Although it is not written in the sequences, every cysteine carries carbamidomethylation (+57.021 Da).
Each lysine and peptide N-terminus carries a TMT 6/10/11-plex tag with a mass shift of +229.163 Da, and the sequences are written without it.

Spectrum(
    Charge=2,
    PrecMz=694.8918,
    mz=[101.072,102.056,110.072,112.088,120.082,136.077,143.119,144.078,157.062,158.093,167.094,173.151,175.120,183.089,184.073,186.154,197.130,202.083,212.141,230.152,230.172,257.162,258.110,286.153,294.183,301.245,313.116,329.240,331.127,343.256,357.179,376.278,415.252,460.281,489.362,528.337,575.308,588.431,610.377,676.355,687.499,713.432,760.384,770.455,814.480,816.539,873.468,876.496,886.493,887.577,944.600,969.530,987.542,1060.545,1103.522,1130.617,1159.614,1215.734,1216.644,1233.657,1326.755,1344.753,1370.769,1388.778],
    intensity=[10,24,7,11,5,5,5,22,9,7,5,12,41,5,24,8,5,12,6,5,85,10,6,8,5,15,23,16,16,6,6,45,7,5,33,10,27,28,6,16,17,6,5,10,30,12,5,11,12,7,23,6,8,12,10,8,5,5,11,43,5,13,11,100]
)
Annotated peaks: 175.120 = y1+, 713.432 = y6+, 814.480 = y7+, 1060.545 = y9+, 329.240 = b1+, 460.281 = b2+, 575.308 = b3+, 676.355 = b4+, 886.493 = b6+, 987.542 = b7+, 158.093 = y1-NH3+, 286.153 = y2-NH3+, 969.530 = b7-H2O+, 301.245 = a1+, 1388.778 = parent+, 101.072 = immonium Q, 112.088 = immonium R-NH3, 230.172 = tag ion
Rank 1: VMDTPLTVQR (almost certain)
Modifications: only the fixed ones; Chemical formula: C57[13C]4H106N15[15N]O18S; Calculated mass: 1387.7696 Da; Error: -0.4 ppm; Bond coverage: 7 of 9; Protein match: Putative glutamate--cysteine ligase 2 (H16_A3627, Q0K5N7); Residues: 240-249; Measured neutral mass: 1387.769 Da

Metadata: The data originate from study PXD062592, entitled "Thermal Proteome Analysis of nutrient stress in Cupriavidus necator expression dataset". organism=Cupriavidus necator H16. Sample conditions: strain: H16; material: cells. The digestion used trypsin. MS used: Q Exactive. Where isotope peaks gave a fragment's charge, it was converted to its singly charged m/z.